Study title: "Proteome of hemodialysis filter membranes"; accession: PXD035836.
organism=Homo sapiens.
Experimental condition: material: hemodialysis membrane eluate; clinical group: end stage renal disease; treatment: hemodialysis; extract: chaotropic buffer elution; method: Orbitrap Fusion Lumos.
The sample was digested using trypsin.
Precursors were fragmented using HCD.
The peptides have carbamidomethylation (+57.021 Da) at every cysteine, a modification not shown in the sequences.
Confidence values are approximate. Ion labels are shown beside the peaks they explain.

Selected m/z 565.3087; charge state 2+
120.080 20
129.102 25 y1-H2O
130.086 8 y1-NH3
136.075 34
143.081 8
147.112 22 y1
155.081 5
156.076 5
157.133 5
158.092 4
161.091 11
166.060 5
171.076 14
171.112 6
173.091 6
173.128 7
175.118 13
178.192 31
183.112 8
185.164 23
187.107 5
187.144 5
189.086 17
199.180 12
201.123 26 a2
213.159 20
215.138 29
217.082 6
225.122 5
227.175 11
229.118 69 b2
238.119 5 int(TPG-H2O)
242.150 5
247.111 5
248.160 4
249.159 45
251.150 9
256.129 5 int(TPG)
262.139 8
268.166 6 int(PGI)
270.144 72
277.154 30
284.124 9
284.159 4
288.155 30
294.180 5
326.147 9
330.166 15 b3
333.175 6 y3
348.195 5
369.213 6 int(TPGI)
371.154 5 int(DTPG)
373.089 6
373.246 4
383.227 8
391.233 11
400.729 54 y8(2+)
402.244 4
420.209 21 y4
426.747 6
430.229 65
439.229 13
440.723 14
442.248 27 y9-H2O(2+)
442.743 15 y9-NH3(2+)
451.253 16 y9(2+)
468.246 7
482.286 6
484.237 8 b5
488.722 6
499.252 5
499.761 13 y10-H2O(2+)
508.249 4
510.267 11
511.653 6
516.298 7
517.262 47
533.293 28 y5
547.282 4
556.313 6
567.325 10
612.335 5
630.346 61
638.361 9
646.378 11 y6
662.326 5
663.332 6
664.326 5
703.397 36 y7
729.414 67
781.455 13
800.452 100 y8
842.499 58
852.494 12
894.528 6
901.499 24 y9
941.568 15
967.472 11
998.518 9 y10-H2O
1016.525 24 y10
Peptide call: IDTPGILSGEK
Match probability: 0.99
Other possibilities: none
Mods: none; Chemical formula: C49H84N12O18; Calculated monoisotopic mass: 1128.6027 Da; Mass error: +0.2 ppm; Intensity explained: 35%; Bond coverage: 9 of 10; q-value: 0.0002; Specificity: one end was not made by the enzyme